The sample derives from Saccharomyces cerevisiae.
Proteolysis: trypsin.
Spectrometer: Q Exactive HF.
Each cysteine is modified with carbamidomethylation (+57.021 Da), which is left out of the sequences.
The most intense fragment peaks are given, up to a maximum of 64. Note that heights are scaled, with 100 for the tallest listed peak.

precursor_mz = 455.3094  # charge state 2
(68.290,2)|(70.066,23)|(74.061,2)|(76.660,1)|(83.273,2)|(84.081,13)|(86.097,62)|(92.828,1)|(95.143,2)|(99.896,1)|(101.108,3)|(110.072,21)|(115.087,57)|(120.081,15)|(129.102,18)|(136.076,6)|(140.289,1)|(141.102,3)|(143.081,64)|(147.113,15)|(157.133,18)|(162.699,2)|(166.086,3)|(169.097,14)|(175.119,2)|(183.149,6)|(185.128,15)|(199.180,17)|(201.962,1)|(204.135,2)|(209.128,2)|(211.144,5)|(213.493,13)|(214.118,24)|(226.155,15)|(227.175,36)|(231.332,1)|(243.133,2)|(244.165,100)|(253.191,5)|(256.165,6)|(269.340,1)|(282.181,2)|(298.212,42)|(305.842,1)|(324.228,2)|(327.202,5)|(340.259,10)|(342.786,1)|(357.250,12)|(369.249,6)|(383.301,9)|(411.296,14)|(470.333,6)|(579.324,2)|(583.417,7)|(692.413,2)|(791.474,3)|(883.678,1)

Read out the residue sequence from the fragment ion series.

The neutral mass of the precursor (m/z 455.3094, 2+) is 908.604 Da.

y series, read from the C-terminus, beginning at water plus a proton (19.018):
y1 147.113: +128.095 = K
y2 244.165: +97.052 = P
y3 357.250: +113.085 = L/I
y4 470.333: +113.083 = L/I
y5 583.417: +113.084 = L/I
Last y ion to MH+: 326.19 = an unassigned stretch

Starting from a proton (1.007), the b series reads from the N-terminus:
b2 143.081: +142.074 = possibly A + A
b3 214.118: +71.037 = A
b4 327.202: +113.084 = L/I

The steps fix <142.074>ALLLLPK, where a mass stands for residues that they leave open. Mass does not tell L from I, so L stands for either.

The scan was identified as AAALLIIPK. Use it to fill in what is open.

142.074 Da is AA, whose residues add up to 142.074.
The whole peptide comes to 908.606 Da, against 908.604 measured.

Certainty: 0.99
Peak identities: {"70.066": "P immonium", "84.081": "K-NH3 immonium", "86.097": "L/I immonium", "101.108": "K immonium", "115.087": "a2", "129.102": "y1-H2O", "143.081": "b2", "147.113": "y1", "157.133": "AL-CO internal", "183.149": "IP-CO internal", "185.128": "AL internal", "199.180": "LL-CO internal", "211.144": "IP internal", "214.118": "b3", "226.155": "y2-H2O", "227.175": "LL internal", "244.165": "y2", "256.165": "AAL internal", "298.212": "ALL internal", "324.228": "IIP internal", "327.202": "b4", "340.259": "LLI internal", "357.250": "y3", "369.249": "AALL internal", "411.296": "ALLI internal", "470.333": "y4", "583.417": "y5"}